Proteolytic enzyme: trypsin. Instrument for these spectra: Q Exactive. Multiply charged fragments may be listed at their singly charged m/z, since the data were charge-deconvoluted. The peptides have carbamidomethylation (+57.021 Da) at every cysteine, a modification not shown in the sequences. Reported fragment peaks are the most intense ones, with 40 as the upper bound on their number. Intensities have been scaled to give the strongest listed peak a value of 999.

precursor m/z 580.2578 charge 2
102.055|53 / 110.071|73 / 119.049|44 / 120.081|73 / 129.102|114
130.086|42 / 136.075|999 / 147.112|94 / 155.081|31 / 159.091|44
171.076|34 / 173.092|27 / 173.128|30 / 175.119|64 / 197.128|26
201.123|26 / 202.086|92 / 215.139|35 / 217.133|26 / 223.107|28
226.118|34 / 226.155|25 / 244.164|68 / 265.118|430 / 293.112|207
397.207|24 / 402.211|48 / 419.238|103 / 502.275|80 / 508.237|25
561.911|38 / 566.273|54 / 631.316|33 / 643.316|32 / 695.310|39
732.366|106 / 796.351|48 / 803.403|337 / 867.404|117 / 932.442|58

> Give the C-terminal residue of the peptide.
Arginine, i.e. R.

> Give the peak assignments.
175.119 = y1 +R, 419.238 = y3 +PF, 566.273 = y4 +M(+15.99), 695.310 = y5 +E, 796.351 = y6 +T, 867.404 = y7 +A, 293.112 = b2 +YE, 402.211 = y3-NH3, 502.275 = y4-CH4SO, 631.316 = y5-CH4SO, 732.366 = y6-CH4SO, 803.403 = y7-CH4SO, 932.442 = y8-CH4SO, 265.118 = a2, 155.081 = internal AT-H2O, 173.092 = internal AT, 102.055 = imm E, 120.081 = imm F, 136.075 = imm Y

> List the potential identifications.
YEATEM(+15.99)PFR
Estimated confidence: 99%

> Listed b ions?
b2.

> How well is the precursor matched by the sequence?
The theoretical m/z is 580.2581, which gives an error of -0.4 ppm.